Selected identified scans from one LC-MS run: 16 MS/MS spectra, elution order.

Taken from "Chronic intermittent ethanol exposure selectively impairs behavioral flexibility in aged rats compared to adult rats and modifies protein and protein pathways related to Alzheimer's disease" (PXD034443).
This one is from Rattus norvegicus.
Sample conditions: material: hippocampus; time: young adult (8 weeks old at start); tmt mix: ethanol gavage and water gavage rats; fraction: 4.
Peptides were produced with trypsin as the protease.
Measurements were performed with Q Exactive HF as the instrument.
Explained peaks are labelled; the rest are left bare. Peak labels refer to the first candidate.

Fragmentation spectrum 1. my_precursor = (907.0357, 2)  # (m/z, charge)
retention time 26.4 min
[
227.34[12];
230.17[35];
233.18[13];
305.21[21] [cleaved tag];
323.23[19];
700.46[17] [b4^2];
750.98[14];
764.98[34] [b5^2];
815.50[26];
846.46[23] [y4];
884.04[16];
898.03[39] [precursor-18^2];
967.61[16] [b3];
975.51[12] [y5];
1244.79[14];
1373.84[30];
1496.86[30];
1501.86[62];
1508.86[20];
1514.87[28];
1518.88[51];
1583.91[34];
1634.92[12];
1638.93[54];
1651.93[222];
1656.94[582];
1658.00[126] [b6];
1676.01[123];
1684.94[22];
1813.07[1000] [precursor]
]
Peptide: [TMTpro]-TK[TMTpro]EK[TMTpro]EEH
Match probability: 0.90
Could also be: none

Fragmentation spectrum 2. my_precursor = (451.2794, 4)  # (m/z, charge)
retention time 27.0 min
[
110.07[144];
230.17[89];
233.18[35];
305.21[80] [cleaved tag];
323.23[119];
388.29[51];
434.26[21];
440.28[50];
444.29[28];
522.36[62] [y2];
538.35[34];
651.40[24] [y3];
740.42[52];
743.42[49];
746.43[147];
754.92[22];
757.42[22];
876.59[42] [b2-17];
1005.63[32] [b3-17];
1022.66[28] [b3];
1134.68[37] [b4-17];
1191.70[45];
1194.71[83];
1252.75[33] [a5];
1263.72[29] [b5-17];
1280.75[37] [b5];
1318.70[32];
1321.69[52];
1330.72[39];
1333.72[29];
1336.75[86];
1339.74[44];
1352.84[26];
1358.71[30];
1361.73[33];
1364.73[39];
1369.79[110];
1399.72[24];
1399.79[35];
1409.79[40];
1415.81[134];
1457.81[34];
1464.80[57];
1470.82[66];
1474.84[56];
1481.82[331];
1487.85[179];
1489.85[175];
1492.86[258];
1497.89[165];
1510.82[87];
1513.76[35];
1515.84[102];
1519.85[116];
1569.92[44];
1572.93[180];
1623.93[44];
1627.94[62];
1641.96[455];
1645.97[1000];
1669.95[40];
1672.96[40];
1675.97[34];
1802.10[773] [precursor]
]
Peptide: [TMTpro]-RK[TMTpro]EEEAK[TMTpro]
Match probability: 0.90
Could also be: none

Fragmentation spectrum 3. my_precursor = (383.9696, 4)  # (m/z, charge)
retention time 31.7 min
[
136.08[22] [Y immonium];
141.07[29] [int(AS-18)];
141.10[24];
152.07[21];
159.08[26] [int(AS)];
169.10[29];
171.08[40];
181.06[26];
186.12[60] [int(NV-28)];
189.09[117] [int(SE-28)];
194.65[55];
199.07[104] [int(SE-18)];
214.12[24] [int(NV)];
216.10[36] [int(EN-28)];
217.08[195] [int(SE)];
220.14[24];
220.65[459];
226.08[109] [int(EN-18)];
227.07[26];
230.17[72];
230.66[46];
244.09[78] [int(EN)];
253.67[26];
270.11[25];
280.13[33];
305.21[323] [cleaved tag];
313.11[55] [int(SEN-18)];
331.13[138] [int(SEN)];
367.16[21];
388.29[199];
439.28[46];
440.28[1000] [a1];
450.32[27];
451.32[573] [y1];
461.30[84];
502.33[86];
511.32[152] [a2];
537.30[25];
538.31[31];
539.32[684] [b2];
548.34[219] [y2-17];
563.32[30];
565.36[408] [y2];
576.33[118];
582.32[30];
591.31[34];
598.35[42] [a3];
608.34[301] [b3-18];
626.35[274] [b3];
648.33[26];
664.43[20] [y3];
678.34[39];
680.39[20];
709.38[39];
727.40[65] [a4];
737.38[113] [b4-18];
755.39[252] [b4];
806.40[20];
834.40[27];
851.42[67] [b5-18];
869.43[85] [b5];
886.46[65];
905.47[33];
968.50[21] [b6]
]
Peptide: [TMTpro]-YASENVNK[TMTpro]
Match probability: 0.99
Could also be: none

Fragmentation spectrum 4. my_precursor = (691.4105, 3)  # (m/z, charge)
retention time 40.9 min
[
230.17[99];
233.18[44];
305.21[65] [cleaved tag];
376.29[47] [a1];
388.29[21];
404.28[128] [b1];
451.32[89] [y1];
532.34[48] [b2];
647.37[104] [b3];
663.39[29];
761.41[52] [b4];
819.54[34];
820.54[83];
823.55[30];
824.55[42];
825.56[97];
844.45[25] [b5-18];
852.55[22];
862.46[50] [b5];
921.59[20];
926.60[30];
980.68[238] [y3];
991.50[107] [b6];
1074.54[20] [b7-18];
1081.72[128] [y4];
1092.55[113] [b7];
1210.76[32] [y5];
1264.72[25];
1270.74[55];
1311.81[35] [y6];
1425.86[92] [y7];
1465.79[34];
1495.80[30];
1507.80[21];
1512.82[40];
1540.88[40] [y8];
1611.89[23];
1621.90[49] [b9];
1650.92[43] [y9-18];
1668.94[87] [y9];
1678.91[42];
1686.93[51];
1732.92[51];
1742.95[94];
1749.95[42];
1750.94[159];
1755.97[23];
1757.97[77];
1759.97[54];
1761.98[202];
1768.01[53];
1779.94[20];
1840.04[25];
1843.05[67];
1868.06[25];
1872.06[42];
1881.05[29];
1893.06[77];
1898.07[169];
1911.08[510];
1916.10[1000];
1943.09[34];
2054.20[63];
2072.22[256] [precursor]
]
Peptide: [TMTpro]-VQDNTETPK[TMTpro]K[TMTpro]
Match probability: 0.99
Could also be: none

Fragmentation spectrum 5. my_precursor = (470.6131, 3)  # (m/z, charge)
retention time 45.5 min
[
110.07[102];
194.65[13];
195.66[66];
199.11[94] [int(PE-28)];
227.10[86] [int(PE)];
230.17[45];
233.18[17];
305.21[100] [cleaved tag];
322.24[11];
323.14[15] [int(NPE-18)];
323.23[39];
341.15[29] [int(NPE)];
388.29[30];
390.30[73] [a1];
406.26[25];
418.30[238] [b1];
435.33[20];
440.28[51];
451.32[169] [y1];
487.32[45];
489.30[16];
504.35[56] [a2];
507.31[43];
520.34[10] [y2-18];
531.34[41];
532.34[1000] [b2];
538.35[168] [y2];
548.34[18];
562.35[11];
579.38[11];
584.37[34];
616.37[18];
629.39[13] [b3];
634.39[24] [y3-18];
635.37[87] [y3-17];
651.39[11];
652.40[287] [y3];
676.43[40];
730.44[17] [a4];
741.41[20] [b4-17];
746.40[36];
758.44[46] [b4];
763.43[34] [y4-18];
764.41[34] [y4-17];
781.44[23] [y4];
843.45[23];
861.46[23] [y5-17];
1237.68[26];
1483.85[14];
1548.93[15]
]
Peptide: [TMTpro]-INPENSK[TMTpro]
Match probability: 0.99
Could also be: none

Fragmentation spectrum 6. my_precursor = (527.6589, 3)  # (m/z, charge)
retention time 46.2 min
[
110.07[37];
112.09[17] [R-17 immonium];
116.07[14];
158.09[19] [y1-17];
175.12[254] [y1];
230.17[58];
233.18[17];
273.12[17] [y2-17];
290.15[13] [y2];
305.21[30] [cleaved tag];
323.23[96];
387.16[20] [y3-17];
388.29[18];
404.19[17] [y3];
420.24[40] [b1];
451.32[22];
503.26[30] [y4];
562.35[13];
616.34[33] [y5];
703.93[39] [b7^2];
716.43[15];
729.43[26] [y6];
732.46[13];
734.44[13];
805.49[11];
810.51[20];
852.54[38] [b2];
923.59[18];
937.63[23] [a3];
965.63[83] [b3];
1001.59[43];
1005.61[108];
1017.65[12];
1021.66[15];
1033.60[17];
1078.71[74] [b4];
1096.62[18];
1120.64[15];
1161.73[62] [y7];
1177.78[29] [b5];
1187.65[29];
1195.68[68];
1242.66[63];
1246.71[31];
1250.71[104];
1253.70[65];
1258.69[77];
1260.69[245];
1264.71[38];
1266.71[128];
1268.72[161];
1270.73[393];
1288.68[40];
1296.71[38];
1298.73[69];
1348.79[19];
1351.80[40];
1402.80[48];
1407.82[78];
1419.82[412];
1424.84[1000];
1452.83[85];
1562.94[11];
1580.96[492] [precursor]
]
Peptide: [TMTpro]-DK[TMTpro]IIVNDR
Match probability: 0.99
Could also be: none

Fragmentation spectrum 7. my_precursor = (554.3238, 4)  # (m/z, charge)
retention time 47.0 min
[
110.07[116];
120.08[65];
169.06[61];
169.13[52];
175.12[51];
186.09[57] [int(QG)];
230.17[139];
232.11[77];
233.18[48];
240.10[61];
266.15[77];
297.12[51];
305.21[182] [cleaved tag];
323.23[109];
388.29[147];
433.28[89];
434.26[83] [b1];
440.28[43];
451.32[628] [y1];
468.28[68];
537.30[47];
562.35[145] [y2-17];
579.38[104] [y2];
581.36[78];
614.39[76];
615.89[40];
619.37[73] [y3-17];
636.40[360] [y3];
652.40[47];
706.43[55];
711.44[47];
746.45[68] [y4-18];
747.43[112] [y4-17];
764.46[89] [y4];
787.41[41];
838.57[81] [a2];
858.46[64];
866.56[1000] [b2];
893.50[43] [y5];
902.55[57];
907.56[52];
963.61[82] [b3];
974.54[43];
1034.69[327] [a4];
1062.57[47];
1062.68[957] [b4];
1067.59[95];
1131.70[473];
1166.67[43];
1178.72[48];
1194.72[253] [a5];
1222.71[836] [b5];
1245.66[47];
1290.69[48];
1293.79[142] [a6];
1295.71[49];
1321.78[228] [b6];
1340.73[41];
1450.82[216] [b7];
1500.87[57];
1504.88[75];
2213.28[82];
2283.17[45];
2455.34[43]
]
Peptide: [TMTpro]-EK[TMTpro]PVC[Carbamidomethyl]VEQGQK[TMTpro]
Match probability: 0.99
Could also be: none

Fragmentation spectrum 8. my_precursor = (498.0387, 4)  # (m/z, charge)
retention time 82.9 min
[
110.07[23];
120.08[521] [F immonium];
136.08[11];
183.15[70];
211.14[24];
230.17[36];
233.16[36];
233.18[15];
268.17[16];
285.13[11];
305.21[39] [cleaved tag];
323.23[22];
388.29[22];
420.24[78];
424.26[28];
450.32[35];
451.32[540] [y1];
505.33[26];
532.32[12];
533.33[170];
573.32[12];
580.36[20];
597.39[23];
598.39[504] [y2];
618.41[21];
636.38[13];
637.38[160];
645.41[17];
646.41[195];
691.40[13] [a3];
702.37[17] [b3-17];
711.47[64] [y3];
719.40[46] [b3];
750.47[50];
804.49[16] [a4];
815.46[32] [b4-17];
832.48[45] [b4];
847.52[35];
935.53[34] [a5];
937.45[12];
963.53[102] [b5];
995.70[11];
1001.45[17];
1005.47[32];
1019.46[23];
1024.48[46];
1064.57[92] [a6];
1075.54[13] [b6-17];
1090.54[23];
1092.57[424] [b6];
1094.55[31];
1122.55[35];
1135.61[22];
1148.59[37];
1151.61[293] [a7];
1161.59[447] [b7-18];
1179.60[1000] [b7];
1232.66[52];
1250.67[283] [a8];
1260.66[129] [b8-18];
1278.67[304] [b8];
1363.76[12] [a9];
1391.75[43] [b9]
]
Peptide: [TMTpro]-REEIMESVLFK[TMTpro]
Match probability: 0.99
Could also be: none

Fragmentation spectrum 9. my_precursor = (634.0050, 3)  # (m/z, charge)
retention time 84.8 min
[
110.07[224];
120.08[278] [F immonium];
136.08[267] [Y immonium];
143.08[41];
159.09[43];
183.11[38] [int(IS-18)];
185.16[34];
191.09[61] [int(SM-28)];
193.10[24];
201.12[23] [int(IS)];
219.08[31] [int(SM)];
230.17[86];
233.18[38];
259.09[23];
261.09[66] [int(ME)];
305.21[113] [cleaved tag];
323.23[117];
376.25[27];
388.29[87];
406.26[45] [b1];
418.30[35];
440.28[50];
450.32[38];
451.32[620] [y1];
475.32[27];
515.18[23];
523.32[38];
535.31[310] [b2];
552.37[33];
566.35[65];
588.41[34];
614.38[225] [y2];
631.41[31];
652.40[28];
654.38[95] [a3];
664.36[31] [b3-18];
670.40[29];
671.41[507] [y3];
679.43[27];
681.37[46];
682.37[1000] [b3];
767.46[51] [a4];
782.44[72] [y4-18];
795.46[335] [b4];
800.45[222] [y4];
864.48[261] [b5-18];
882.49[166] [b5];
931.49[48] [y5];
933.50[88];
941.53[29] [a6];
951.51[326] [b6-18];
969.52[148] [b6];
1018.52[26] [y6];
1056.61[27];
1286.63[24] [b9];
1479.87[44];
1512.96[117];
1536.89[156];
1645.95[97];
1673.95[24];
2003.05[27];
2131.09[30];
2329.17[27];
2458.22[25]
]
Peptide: [TMTpro]-TEFISSMEGYK[TMTpro]
Match probability: 0.99
Could also be: none

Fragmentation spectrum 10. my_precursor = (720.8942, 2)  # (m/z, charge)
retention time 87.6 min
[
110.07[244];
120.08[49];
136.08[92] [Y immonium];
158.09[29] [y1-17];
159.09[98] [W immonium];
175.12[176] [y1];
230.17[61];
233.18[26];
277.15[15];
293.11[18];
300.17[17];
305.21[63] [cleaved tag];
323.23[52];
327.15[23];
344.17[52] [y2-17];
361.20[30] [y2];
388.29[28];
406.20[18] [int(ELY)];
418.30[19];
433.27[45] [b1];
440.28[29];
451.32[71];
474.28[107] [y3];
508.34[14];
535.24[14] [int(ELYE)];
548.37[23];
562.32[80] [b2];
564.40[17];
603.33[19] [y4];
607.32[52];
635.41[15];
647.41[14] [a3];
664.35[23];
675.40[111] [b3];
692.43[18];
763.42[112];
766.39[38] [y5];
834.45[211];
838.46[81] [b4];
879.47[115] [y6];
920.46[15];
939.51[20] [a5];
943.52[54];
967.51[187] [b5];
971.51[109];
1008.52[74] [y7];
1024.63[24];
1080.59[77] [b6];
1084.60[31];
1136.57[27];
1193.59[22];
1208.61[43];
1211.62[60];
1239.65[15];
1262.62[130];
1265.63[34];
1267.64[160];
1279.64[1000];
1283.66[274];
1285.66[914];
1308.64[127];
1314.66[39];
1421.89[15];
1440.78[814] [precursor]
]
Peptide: [TMTpro]-QELYELWR
Match probability: 0.99
Could also be: none

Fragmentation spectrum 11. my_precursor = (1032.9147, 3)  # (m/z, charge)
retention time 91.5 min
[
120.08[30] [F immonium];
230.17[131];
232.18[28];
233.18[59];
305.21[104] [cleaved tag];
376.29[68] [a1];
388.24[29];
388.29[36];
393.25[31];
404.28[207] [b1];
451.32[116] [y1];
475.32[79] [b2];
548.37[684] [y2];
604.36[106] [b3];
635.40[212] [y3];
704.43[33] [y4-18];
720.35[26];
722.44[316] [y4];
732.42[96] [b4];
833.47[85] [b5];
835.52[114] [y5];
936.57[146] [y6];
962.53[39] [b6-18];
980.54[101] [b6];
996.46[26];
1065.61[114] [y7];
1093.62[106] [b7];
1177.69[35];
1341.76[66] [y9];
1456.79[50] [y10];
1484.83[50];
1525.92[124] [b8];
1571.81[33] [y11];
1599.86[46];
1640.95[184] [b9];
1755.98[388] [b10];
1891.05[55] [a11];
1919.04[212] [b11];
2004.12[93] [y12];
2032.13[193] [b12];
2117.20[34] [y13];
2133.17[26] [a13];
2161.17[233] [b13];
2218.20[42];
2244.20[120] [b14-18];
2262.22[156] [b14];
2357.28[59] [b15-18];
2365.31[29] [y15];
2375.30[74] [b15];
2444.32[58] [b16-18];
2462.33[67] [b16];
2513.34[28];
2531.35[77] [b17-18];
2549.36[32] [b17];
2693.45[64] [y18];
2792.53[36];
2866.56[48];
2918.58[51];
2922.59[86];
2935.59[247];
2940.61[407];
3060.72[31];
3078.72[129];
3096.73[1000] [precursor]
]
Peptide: [TMTpro]-VAEQTFIK[TMTpro]DDYLETLSSPK[TMTpro]
Match probability: 0.99
Could also be: none

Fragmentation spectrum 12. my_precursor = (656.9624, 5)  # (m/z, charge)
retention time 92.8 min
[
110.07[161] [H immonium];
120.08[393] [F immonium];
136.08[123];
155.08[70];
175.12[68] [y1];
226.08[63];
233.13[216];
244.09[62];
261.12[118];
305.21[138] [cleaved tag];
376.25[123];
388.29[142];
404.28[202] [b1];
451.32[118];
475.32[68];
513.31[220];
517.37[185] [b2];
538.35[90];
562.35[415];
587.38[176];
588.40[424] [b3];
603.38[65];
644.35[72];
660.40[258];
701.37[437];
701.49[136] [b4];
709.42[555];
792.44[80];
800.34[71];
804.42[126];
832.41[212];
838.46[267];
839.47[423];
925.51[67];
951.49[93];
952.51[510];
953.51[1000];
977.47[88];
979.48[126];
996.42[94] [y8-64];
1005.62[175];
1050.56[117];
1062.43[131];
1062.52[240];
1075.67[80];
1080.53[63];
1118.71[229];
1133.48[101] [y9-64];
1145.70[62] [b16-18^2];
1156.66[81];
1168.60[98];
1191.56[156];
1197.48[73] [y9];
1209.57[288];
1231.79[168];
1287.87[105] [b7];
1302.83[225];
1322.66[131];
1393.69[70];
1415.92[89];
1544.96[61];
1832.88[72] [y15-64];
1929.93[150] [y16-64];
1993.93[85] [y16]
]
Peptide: [TMTpro]-VLALPGK[TMTpro]PPFLTQLHSC[Carbamidomethyl]FQTM[Oxidation]DR
Match probability: 0.90
Could also be: none

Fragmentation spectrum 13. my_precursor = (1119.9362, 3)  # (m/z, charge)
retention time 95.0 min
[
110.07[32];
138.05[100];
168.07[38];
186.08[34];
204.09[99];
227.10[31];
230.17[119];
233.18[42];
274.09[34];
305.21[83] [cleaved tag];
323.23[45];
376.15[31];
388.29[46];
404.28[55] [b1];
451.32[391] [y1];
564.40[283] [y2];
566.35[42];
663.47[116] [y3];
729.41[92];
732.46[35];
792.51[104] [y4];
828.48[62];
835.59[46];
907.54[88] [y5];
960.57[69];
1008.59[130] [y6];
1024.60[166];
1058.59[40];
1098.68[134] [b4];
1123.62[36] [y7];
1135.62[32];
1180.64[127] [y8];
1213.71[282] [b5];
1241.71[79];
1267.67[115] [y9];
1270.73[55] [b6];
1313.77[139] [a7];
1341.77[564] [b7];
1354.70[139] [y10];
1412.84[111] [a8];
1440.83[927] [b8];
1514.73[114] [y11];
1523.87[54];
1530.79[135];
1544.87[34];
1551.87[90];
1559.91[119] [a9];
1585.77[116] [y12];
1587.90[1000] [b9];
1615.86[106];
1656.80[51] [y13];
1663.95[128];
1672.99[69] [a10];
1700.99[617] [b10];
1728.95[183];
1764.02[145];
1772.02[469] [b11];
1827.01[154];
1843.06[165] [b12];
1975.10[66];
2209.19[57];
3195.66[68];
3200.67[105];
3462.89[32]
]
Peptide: [TMTpro]-VK[TMTpro]FDDGAVFLAAC[Carbamidomethyl]SSGDTDEVLK[TMTpro] isolated at M+1
Match probability: 0.90
Could also be: none

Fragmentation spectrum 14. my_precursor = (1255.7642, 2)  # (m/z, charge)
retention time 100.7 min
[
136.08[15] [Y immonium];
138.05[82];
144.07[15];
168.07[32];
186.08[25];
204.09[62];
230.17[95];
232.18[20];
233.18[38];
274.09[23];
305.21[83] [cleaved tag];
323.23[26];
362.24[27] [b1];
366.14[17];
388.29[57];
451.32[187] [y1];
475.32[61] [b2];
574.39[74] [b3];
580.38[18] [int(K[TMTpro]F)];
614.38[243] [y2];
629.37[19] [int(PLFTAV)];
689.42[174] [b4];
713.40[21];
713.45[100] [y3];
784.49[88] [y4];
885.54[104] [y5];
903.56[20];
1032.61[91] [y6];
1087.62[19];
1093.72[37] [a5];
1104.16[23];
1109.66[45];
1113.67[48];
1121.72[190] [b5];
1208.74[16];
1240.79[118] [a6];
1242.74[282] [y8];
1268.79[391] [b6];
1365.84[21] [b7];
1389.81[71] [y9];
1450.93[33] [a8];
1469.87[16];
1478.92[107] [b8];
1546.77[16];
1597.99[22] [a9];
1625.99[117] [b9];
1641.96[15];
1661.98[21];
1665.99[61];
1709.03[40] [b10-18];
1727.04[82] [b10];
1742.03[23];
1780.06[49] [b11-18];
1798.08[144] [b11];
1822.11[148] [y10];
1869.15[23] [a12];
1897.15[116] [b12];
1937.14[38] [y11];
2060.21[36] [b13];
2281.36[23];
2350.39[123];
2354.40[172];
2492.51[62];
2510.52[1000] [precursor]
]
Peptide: [TMTpro]-GLVDK[TMTpro]FPLFTAVYK[TMTpro]
Match probability: 0.99
Could also be: none

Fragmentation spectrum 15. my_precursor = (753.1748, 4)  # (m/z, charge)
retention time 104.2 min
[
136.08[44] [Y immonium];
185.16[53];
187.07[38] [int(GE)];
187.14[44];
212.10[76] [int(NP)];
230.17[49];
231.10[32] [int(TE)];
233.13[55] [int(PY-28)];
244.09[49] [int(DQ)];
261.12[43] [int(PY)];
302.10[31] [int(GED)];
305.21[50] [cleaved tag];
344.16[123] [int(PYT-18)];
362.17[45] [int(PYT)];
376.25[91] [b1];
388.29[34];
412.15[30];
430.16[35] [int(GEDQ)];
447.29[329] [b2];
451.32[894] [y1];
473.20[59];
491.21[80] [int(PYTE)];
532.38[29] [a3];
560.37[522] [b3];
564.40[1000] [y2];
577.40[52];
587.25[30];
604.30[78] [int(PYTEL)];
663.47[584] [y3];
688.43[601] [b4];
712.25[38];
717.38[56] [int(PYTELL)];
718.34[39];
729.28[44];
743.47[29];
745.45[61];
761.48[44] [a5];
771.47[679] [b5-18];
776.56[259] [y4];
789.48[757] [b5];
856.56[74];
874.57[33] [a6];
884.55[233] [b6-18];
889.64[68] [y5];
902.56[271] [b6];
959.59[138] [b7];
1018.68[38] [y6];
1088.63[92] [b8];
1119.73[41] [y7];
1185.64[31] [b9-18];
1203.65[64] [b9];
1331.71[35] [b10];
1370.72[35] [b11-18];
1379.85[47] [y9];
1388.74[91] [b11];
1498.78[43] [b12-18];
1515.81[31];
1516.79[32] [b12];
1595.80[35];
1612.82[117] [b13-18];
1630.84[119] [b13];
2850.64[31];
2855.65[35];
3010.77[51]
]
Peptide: [TMTpro]-AALQTIGEDQGQNPYTELLVLK[TMTpro]
Match probability: 0.99
Could also be: none

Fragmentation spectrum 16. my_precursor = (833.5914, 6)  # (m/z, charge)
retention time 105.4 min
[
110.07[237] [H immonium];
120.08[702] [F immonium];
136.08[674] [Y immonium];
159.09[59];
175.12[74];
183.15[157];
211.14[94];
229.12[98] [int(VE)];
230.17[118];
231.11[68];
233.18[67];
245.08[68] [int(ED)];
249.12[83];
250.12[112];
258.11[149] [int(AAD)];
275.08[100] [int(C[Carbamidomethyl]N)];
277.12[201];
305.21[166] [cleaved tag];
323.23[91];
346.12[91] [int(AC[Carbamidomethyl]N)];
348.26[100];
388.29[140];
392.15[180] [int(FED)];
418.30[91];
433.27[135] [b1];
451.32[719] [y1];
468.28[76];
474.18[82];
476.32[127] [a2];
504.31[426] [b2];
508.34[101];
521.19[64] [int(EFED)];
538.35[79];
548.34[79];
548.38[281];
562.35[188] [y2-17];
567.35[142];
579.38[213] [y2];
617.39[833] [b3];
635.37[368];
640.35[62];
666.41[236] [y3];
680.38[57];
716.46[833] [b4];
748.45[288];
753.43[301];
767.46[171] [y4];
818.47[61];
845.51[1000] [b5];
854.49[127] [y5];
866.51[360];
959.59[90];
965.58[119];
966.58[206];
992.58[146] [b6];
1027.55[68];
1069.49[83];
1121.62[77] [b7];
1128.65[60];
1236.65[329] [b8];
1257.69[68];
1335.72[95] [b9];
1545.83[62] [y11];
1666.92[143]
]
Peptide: [TMTpro]-QALVEFEDVLGAC[Carbamidomethyl]NAVNYAADNQIYIAGHPAFVNYSTSQK[TMTpro]
Match probability: 0.90
Could also be: none